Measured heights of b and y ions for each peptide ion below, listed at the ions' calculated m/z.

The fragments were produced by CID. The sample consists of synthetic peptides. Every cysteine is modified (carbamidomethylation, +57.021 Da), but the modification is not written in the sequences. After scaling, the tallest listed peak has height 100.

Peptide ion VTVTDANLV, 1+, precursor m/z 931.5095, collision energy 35
516.266	4	b5
531.277	3	y5
587.304	6	b6
632.325	8	y6
701.346	15	b7
731.393	3	y7
814.430	100	b8
832.441	3	y8

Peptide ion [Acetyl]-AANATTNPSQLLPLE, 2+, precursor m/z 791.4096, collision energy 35
261.145	2	y2
299.135	1	b3
358.197	57	y3
370.172	3	b4
471.281	8	y4
572.267	2	b6
584.365	1	y5
686.310	2	b7
712.424	2	y6
783.363	2	b8
896.509	11	y8
998.454	3	b10
1010.552	5	y9
1111.599	15	y10
1212.647	2	y11
1224.622	100	b12

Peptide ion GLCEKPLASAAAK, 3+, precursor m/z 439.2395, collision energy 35
171.113	10	b2
289.187	2	y3
331.143	6	b3
360.224	3	y4
364.719	5	y8++
399.713	3	b7++
428.766	3	y9++
447.256	5	y5
460.186	2	b4
493.287	15	y10++
518.293	6	y6
573.303	100	y11++
631.377	1	y7
728.430	3	y8

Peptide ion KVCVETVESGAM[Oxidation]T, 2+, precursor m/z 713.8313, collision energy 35
228.171	2	b2
267.101	14	y2
338.138	3	y3
359.184	2	b6++
388.201	5	b3
395.159	7	y4
473.239	3	b8++
482.192	32	y5
487.270	18	b4
545.266	4	b10++
580.784	15	b11++
611.234	62	y6
616.312	30	b5
654.302	96	b12++
717.360	3	b6
811.350	21	y8
816.428	100	b7
940.393	19	y9
945.471	73	b8
1032.503	29	b9
1039.461	4	y10
1089.525	12	b10
1160.562	49	b11
1199.492	5	y11
1298.560	2	y12

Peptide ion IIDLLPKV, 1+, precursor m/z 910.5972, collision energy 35
342.202	57	b3
343.234	100	y3
455.286	79	b4
456.318	15	y4
568.370	35	b5
569.402	26	y5
665.423	4	b6
684.429	11	y6
793.518	10	b7
797.513	2	y7